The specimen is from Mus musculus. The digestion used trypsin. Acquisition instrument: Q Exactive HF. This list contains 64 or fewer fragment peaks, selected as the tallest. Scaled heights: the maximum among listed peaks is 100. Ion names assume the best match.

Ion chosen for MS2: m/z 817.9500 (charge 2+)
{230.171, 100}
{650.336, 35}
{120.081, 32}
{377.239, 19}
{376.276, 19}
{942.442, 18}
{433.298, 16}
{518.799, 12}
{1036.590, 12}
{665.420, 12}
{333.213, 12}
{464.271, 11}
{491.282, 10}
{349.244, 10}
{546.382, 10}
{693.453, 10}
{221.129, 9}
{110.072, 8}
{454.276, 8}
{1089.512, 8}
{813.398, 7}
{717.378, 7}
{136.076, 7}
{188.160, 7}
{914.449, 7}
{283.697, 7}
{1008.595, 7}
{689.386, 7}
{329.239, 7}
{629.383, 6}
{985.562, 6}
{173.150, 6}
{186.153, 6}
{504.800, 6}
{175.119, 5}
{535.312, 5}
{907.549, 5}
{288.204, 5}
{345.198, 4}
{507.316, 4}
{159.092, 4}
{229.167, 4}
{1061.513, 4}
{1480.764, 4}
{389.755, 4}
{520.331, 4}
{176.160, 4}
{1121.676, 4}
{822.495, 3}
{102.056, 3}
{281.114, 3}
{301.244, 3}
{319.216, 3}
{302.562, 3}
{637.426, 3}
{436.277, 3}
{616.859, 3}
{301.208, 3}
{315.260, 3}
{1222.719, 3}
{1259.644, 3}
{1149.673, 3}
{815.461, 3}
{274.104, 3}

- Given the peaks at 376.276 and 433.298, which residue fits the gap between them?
  The residue mass of glycine (G) is 57.021, which matches the gap of 57.022.

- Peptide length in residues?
  Its length is 10 residues.

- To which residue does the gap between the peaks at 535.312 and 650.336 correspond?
  Measured gap 115.024 versus residue mass 115.027: a match to aspartate (D).

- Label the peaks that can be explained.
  {"y1": 376.276, "y2": 433.298, "y3": 546.382, "y4": 693.453, "y5": 822.495, "y6": 985.562, "b1": 377.239, "b2": 464.271, "b3": 535.312, "b4": 650.336, "b5": 813.398, "b6": 942.442, "b7": 1089.512, "a1": 349.244, "a2": 436.277, "a3": 507.316, "a6": 914.449, "a7": 1061.513, "internal SAD": 274.104, "Imm-E": 102.056, "Imm-F": 120.081, "Imm-Y": 136.076, "cleaved tag": 230.171}

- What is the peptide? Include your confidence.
  (tmt)-FSADYEFLGK(tmt)
Probability correct: 0.99
Also possible: -

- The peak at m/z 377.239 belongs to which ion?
  mz=377.239; ion=b1; description=the first residue (F), charge 1+

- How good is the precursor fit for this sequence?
  theoretical_mz=817.9452; error=+5.9 ppm.

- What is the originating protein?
  Protein-lysine methyltransferase METTL21C (Mettl21c, Q8BLU2), residues 211 to 220.

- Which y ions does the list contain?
  y1, y2, y3, y4, y5 and y6.